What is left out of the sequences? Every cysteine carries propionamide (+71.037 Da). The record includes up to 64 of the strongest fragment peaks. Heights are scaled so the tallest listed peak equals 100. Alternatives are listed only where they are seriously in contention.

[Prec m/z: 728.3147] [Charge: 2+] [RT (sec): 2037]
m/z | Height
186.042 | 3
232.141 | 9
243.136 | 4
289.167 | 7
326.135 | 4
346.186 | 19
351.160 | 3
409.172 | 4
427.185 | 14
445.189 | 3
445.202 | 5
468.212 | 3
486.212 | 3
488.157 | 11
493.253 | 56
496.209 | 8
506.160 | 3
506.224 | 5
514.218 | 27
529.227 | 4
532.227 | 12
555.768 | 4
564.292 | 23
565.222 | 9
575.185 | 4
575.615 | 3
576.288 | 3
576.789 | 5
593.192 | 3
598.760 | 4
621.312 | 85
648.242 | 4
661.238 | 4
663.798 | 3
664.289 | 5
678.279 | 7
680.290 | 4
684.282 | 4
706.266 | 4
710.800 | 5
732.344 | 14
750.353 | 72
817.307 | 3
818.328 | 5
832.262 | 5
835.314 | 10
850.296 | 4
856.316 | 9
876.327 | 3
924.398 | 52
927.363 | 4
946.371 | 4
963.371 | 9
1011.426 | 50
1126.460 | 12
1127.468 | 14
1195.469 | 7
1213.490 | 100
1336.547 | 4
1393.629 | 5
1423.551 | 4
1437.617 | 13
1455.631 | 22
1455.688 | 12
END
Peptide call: ELSDSCEGAFGGGR [near certain, 99%]
Modifications: only the fixed ones
Molecular formula: C58H90N18O24S
Precursor error: +3.6 ppm
Backbone bonds with an ion: 12 of 13
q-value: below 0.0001
Order not shown by the fragments: G13-R14
Assigned peaks: y2 = 232.14, b2 = 243.14, y3 = 289.17, y4 = 346.19, b4-18 = 427.19, b4 = 445.19, y5 = 493.25, int(DSCE) = 506.16, y10^2+ = 506.22, b5-18 = 514.22, b5 = 532.23, y6 = 564.29, y7 = 621.31, y13^2+ = 663.80, a6 = 678.28, b6 = 706.27, y8-18 = 732.34, y8 = 750.35, b7-18 = 817.31, b7 = 835.31, y9 = 924.40, b9 = 963.37, y10 = 1011.43, y11 = 1126.46, y11 iso1 = 1127.47, y12-18 = 1195.47, y12 = 1213.49

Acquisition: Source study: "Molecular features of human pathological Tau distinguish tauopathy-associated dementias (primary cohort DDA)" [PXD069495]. Material from Homo sapiens was analysed. Recorded for this sample: material: cerebral cortex; clinical group: chronic traumatic encephalopathy; extract: sarkosyl-insoluble fraction. Digest: trypsin. The instrument was timsTOF Pro.